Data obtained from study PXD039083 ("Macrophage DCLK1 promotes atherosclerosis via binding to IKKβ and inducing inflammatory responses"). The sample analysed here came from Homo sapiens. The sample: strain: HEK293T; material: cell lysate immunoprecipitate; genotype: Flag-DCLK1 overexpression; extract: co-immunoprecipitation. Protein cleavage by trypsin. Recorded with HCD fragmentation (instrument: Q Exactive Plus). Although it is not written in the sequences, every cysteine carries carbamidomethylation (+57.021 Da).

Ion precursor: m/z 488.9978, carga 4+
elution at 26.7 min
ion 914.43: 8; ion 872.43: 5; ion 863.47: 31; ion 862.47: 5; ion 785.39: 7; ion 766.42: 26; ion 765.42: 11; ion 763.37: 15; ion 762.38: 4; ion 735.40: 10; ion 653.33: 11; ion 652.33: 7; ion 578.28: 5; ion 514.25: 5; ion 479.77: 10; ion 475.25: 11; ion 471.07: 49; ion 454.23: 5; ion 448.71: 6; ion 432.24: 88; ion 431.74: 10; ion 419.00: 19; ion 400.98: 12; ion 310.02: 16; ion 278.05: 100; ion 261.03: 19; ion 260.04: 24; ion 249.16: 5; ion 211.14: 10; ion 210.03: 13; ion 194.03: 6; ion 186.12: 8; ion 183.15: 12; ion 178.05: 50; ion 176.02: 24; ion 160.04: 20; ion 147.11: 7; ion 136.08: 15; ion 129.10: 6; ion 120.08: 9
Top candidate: ISKDYGVYLEDSGHTLR, low
Precursor neutral mass: 1951.962 Da
Assignments:
m/z 136.08: imm(Y)
m/z 653.33: y(6)-NH3
m/z 914.43: y(8)
m/z 186.12: y(3)-H2O^2+
m/z 785.39: y(7)
m/z 448.71: y(8)-H2O^2+